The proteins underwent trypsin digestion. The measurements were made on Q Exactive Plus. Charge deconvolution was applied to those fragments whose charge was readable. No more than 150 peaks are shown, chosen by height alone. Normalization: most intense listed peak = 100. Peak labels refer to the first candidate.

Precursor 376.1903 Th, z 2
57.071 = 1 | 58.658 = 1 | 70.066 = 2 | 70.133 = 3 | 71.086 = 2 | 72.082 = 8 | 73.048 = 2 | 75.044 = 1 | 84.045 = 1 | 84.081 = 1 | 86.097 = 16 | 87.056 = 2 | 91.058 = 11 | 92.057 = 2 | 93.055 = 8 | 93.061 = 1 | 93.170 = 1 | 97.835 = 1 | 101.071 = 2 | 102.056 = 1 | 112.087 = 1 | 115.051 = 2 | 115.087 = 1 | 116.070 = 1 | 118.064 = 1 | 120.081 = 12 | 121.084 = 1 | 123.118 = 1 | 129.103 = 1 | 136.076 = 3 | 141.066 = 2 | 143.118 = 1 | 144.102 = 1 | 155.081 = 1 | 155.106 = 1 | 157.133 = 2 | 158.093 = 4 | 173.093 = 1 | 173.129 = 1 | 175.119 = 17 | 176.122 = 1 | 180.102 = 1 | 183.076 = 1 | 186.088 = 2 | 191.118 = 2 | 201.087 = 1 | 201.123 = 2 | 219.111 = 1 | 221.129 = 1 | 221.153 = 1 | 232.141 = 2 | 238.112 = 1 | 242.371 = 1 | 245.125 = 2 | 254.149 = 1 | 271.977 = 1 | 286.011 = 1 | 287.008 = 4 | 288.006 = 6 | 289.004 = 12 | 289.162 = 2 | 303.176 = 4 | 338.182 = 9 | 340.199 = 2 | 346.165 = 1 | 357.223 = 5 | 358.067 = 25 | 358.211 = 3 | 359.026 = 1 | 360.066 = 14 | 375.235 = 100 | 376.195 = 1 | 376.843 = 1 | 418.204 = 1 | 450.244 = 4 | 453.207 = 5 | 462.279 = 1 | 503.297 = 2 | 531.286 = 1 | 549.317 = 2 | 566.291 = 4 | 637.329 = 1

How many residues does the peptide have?
7 residues long.

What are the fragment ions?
[(175.12, "y(1)"), (338.18, "y(2)"), (453.21, "y(3)"), (566.29, "y(4)"), (637.33, "y(5)"), (115.05, "b(2)"), (186.09, "b(3)"), (87.06, "a(2)"), (158.09, "a(3)"), (86.10, "Imm-L/I"), (112.09, "Imm-R-NH3"), (136.08, "Imm-Y"), (176.12, "y(1) iso1")]

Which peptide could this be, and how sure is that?
1. GGALDYR: 95%